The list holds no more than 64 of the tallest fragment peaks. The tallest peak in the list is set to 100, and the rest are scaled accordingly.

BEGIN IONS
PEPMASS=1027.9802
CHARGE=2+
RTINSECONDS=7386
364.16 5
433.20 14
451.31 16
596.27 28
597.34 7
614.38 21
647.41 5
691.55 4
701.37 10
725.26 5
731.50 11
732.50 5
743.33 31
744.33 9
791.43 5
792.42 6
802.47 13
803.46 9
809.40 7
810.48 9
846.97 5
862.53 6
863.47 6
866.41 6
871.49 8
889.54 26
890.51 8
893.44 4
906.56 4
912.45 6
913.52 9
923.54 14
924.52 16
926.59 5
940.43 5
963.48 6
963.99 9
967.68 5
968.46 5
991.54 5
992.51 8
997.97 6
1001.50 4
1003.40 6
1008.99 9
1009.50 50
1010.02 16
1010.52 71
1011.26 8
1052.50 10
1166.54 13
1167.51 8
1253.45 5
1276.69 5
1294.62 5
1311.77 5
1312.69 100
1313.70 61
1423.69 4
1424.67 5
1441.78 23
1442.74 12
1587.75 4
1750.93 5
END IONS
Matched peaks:
ion	m/z
y3 +SYK(+304.21)	701.37
y4 +T	802.47
y5 +S	889.54
y6 +Y	1052.50
y8 +PY	1312.69
y9 +E	1441.78
y13^2+	963.48
b3 +(+42.01)-SSF	364.16
b6 +SYE	743.33
b8 +PY	1003.40
b9 +Y	1166.54
b10 +S	1253.45
y5-18	871.49
y8-18	1294.62
y10-17	1587.75
b4-18	433.20
b5-18	596.27
b6-18	725.26
b4 or y1	451.31
y2 or b5	614.38
b6 isotope	744.33
y5 isotope	890.51
b9 isotope	1167.51
y8 isotope	1313.70
y9 isotope	1442.74
Peptide matches: {"(+42.01)-SSFSYEPYYSTSYK(+304.21)": 0.99}
Modified residues: acetylation on the N-terminus and an iTRAQ 8-plex tag on K14
Formula: C89[13C]7H131N18[15N]O31
Backbone bonds with an ion: 8 of 13
Taxon: Homo sapiens
Observed mass: 2053.946 Da
Order not fixed by the main ion series: S2-F3, S4-Y5, P7-Y8, S12-K14

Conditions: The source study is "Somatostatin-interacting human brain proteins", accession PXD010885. Source organism: Homo sapiens. Sample details: material: brain frontal lobe extract; clinical group: non-dementia postmortem; extract: streptavidin affinity capture eluate with biotinylated somatostatin peptide baits; mixed baits: SST28, SST14, SST14Δ7–10 control. The peptides come from proteins digested with trypsin. MS/MS on Orbitrap Fusion ETD, fragmentation by CID. Fragments were measured at unit resolution, so match them within 0.5 m/z.